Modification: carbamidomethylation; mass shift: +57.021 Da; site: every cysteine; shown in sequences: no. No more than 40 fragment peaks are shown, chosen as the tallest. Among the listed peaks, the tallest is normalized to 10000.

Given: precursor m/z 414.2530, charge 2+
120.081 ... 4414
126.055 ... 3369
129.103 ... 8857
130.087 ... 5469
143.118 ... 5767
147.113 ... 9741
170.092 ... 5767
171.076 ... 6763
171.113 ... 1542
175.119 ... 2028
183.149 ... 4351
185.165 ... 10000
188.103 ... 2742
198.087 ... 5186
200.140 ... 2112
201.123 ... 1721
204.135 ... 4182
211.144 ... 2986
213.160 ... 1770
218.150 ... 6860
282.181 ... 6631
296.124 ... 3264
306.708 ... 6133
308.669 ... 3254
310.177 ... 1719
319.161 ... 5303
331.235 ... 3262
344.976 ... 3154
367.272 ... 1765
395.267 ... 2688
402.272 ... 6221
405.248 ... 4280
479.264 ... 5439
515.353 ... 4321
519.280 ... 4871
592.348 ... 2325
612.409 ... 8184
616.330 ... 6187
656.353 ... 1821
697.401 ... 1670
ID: QSPLALAK (99%)
Mods: none; Error: +0.2 ppm; Matched intensity: 58%; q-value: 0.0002; Observed mass: 826.491 Da; Residues the ladder does not order: Q1-S2
Identified fragments: 147.113 y1, 129.103 y1-H2O, 612.409 y6, 218.150 y2, 282.181 int. PLA, 402.272 y4, 306.708 y6(2+), 130.087 y1-NH3, 479.264 b5-H2O, 198.087 b2-H2O, 183.149 int. PL-CO, 515.353 y5, 405.248 parent-H2O(2+), 296.124 b3-NH3, 331.235 y3, 211.144 int. PL, 188.103 a2, 395.267 int. PLAL, 592.348 b6-H2O, 200.140 y2-H2O, 201.123 y2-NH3

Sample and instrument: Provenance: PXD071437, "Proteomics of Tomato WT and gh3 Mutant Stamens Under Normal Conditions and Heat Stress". Organism: Solanum lycopersicum. The sample: strain: Micro-Tom; material: stamens from 10 mm floral buds. The protease used was trypsin. Acquisition was done on Q Exactive.